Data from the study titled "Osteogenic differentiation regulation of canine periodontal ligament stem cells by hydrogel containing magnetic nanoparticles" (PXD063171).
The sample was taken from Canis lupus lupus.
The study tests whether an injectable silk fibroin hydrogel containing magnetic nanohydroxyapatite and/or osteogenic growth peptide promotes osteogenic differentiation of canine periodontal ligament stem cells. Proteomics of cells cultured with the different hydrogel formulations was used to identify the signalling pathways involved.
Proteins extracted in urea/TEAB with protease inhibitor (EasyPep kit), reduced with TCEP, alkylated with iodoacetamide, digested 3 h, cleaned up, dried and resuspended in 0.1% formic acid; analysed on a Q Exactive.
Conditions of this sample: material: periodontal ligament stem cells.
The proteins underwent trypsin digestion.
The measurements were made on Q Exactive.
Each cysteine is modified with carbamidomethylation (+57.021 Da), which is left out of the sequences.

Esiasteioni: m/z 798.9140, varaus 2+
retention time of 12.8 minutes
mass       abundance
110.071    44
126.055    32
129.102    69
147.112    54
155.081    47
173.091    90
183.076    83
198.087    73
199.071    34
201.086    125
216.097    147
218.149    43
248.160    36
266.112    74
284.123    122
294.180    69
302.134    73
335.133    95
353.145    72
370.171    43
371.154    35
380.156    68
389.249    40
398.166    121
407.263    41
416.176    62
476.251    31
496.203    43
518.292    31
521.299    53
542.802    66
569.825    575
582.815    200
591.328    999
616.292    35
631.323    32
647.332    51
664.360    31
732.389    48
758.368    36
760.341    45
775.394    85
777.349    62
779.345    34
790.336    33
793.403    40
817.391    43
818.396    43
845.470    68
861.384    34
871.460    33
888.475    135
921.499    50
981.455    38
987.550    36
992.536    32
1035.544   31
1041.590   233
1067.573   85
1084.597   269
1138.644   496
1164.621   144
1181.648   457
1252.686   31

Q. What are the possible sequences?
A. EATNPPVIQEEK[+43.0058]AK
Certainty: probable
Other contenders: -

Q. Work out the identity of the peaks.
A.
m/z 147.11: y1+
m/z 218.15: y2+
m/z 389.25: y3+
m/z 518.29: y4+
m/z 647.33: y5+
m/z 775.39: y6+
m/z 888.48: y7+
m/z 987.55: y8+
m/z 1084.60: y9+
m/z 542.80: y9++
m/z 1181.65: y10+
m/z 591.33: y10++
m/z 201.09: b2+
m/z 302.13: b3+
m/z 416.18: b4+
m/z 129.10: y1-H2O+
m/z 758.37: y6-NH3+
m/z 1067.57: y9-NH3+
m/z 1164.62: y10-NH3+
m/z 582.82: y10-NH3++
m/z 183.08: b2-H2O+
m/z 284.12: b3-H2O+
m/z 398.17: b4-H2O+
m/z 496.20: b5-NH3+
m/z 173.09: a2+
m/z 198.09: int(TN-H2O)
m/z 216.10: int(TN)
m/z 294.18: int(PPV)
m/z 407.26: int(PPVI)
m/z 664.36: int(PPVIQE)

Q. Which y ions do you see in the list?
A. y1, y2, y3, y4, y5, y6, y7, y8, y9 and y10.

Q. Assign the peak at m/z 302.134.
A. m/z 302.134: b3+, the first 3 residues (EAT), charge 1+.

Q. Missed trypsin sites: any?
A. Zero.

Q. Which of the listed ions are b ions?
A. b2, b3 and b4.